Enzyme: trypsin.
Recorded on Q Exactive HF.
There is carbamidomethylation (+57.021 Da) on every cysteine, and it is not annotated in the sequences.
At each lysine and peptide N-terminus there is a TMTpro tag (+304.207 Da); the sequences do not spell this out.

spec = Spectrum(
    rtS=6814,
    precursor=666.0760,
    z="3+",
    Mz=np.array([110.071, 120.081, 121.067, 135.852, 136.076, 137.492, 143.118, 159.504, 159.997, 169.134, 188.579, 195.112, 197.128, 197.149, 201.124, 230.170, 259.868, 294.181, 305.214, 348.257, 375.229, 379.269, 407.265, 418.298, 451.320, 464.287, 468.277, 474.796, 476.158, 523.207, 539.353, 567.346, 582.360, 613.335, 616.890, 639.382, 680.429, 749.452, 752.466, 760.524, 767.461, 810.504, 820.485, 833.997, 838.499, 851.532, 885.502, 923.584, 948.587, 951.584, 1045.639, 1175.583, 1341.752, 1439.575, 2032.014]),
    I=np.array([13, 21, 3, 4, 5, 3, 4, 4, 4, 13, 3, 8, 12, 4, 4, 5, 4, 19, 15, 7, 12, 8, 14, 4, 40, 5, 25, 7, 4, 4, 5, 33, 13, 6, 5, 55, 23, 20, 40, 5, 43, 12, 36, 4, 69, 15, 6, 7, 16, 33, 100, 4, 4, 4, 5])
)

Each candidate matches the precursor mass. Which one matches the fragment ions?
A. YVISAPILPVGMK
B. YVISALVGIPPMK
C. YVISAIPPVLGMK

C

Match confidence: very strong, 99%
Interpreted peaks: Y immonium (136.076) | int. PV-28 (169.134) | int. PP (195.112) | int. PV (197.128) | int. IS (201.124) | int. PPV (294.181) | tag ion (305.214) | int. IPPV (407.265) | y1 (451.320) | int. PPVLG (464.287) | b1 (468.277) | y6(2+) (474.796) | a2 (539.353) | b2 (567.346) | y2 (582.360) | y3 (639.382) | b3 (680.429) | b4-18 (749.452) | y4 (752.466) | b4 (767.461) | a5 (810.504) | b5-18 (820.485) | b5 (838.499) | y5 (851.532) | a6 (923.584) | y6 (948.587) | b6 (951.584) | y7 (1045.639)